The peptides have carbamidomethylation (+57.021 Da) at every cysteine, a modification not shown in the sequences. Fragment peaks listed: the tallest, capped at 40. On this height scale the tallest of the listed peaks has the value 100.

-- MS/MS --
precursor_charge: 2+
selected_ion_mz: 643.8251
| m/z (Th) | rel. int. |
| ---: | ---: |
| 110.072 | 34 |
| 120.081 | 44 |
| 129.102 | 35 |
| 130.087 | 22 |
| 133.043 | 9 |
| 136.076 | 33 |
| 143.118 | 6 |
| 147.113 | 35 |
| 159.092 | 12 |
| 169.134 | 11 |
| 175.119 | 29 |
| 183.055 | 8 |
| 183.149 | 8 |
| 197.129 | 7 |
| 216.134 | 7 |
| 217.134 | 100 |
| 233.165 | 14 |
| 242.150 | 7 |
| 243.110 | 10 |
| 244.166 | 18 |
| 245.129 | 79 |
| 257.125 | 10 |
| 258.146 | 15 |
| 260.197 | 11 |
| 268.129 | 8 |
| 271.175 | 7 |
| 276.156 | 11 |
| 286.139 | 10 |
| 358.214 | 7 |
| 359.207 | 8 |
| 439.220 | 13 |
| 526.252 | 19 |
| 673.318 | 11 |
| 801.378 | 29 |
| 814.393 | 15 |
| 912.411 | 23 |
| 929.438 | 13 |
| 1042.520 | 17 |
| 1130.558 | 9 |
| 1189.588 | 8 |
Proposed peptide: PFIQGAFSYEK, 99%
PTMs: none
Monoisotopic mass: 1285.6343 Da
Bonds covered: 9 of 10
Order taken from the database: G5-A6
Assignments:
217.13  a2
245.13  b2
120.08  immonium F
129.10  y1-H2O
147.11  y1
136.08  immonium Y
801.38  y7
912.41  y8-NH3
130.09  y1-NH3
526.25  y4
1042.52  y9
258.15  y2-H2O
439.22  y3
929.44  y8
673.32  y5
276.16  y2
257.13  int(QGA)
1189.59  y10
242.15  int(IQ)
358.21  b3

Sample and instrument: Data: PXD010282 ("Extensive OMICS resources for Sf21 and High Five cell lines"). Organisms in this study: Spodoptera frugiperda and Trichoplusia ni. Proteins were digested with trypsin. Charge deconvolution was applied to those fragments whose charge was readable.